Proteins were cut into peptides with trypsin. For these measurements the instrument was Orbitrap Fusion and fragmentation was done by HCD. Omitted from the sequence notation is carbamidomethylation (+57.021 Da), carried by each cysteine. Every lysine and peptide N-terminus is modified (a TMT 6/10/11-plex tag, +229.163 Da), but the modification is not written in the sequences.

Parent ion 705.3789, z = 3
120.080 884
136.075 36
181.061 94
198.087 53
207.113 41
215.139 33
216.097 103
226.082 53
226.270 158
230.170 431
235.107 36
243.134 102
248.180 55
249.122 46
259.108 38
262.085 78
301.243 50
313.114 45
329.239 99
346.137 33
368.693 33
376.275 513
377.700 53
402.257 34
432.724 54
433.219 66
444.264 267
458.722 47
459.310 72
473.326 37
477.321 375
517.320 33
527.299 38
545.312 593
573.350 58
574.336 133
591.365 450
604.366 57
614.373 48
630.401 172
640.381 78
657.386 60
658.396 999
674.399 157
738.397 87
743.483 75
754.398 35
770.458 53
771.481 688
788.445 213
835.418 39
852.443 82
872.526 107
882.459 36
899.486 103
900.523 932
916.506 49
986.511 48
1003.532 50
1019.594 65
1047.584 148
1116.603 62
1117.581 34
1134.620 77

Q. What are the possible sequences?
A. VDTILEFSQNM[Oxidation]NTK
Confidence in the match: 0.99

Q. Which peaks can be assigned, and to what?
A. 376.28 -> y1 +K, 477.32 -> y2 +T, 591.37 -> y3 +N, 738.40 -> y4 +M[Oxidation], 852.44 -> y5 +N, 329.24 -> b1 +V, 444.26 -> b2 +D, 545.31 -> b3 +T, 658.40 -> b4 +I, 771.48 -> b5 +L, 900.52 -> b6 +E, 1047.58 -> b7 +F, 1134.62 -> b8 +S, 459.31 -> y2-18, 573.35 -> y3-18, 574.34 -> y3-17, 674.40 -> y4-64, 788.45 -> y5-64, 835.42 -> y5-17, 916.51 -> y6-64, 1003.53 -> y7-64, 527.30 -> b3-18, 640.38 -> b4-18, 1116.60 -> b8-18, 301.24 -> a1, 517.32 -> a3, 630.40 -> a4, 743.48 -> a5, 872.53 -> a6, 1019.59 -> a7, 198.09 -> int(SQ-18), 207.11 -> int(FS-28), 215.14 -> int(TI), 216.10 -> int(SQ), 235.11 -> int(FS), 243.13 -> int(LE), 262.09 -> int(NM[Oxidation]), 120.08 -> imm. F, 230.17 -> intact tag

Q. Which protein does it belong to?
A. Exportin-1 (XPO1, O14980), residues 63 to 76.

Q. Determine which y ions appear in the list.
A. y1, y2, y3, y4 and y5.